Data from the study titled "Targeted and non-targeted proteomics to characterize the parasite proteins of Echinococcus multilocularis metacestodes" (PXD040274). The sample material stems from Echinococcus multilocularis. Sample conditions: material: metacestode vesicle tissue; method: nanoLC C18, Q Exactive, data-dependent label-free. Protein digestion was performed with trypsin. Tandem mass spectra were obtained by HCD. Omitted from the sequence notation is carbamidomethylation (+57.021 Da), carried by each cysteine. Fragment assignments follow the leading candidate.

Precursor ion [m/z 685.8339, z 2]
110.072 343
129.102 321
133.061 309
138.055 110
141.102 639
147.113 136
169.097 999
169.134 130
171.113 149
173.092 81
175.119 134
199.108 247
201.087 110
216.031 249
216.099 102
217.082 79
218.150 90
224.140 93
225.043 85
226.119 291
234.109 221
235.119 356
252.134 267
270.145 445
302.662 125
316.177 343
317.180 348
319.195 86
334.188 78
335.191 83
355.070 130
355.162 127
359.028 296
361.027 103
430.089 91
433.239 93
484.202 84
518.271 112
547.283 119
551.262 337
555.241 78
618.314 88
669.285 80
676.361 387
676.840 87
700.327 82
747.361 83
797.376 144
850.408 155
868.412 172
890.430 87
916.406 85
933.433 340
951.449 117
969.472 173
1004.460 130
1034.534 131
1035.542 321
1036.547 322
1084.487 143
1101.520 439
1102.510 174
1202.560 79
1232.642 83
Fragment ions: 133.061 is y1 +N, 234.109 is y2 +T, 433.239 is y4 +KA, 547.283 is y5 +N, 618.314 is y6 +A, 747.361 is y7 +E, 933.433 is y9 +GE, 1004.460 is y10 +A, 1101.520 is y11 +P, 551.262 is y11^2, 1202.560 is y12 +T, 169.097 is b2 +AP, 270.145 is b3 +T, 216.099 is y2-H2O, 217.082 is y2-NH3, 916.406 is y9-NH3, 1084.487 is y11-NH3, 252.134 is b3-H2O, 141.102 is a2, 226.119 is int(PAG), 355.162 is int(PAGE), 484.202 is int(PAGEE), 555.241 is int(PAGEEA)
Proposed peptide: APTPAGEEANKATN
Reliability: secure, 99%
Monoisotopic mass: 1369.6474 Da
Error: +4.3 ppm
Share of listed intensity explained: 45%
Bond coverage: 10 of 13
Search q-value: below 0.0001
From protein: Cysteine and histidine rich domain containing protein (EmuJ_001118900, A0A068YMN5)
Residues the ladder does not order: A1-P2, G6-E7, K11-A12